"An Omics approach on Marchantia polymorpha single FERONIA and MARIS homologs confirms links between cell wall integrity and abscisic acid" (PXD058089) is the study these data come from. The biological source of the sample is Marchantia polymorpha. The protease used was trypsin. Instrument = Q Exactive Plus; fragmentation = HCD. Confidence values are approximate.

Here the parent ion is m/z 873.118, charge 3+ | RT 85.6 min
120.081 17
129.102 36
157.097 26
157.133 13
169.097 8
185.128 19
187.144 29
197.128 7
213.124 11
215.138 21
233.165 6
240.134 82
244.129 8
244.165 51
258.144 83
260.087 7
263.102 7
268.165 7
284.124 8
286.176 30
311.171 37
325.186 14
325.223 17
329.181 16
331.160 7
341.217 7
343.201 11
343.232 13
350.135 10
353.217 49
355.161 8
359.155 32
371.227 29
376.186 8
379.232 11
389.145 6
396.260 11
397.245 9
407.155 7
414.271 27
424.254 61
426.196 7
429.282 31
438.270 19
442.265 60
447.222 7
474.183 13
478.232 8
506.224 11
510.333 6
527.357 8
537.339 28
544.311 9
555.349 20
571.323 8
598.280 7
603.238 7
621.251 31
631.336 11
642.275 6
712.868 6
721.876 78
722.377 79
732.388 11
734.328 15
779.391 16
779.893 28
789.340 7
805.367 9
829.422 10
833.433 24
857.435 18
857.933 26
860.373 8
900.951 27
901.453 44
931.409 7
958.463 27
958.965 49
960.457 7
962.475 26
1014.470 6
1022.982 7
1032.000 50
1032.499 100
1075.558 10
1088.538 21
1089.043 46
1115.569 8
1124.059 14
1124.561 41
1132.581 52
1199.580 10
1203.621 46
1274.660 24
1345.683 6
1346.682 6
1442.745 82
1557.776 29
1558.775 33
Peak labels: 244.165 -> y2, 429.282 -> y4, 544.311 -> y5, 631.336 -> y6, 732.388 -> y7, 833.433 -> y8, 962.475 -> y9, 1075.558 -> y10, 1132.581 -> y11, 1203.621 -> y12, 1274.660 -> y13, 1345.683 -> y14, 1442.745 -> y15, 721.876 -> y15++, 1557.776 -> y16, 779.391 -> y16++, 857.435 -> y18++, 900.951 -> y19++, 958.463 -> y20++, 1032.000 -> y21++, 1088.538 -> y22++, 1124.059 -> y23++, 157.097 -> b2, 258.144 -> b3, 371.227 -> b4, 442.265 -> b5, 555.349 -> b6, 712.868 -> y15-H2O++, 240.134 -> b3-H2O, 353.217 -> b4-H2O, 424.254 -> b5-H2O, 537.339 -> b6-H2O, 129.102 -> a2, 343.232 -> a4, 414.271 -> a5, 527.357 -> a6, 157.133 -> int. IA-CO, 169.097 -> int. PA, 185.128 -> int. IA, 187.144 -> int. TI-CO, 197.128 -> int. TI-H2O, 215.138 -> int. TI, 244.129 -> int. SGV, 260.087 -> int. DSG, 263.102 -> int. FD, 268.165 -> int. TIA-H2O, 284.124 -> int. DPA, 286.176 -> int. TIA, 311.171 -> int. PAAA, 350.135 -> int. FDS, 355.161 -> int. DPAA, 359.155 -> int. DSGV, 376.186 -> int. IFD, 407.155 -> int. FDSG, 447.222 -> int. AIFD, 120.081 -> immonium F, 722.377 -> y15++ 13C, 779.893 -> y16++ 13C, 857.933 -> y18++ 13C, 901.453 -> y19++ 13C, 958.965 -> y20++ 13C, 1032.499 -> y21++ 13C, 1089.043 -> y22++ 13C, 1346.682 -> y14 13C, 1558.775 -> y16 13C
ID: GVTIAIFDSGVDPAAAGLETTSDGKPK
Confidence: 99%
Close rivals: none found
Molecular formula: C114H185N29O41
Theoretical neutral mass: 2616.3283 Da
Protein: tripeptidyl-peptidase II (AXG93_2415s1050, A0A176VXA7)
Taxon: Marchantia polymorpha
Order not shown by the fragments: G1-V2, G10-V11, G24-K25, P26-K27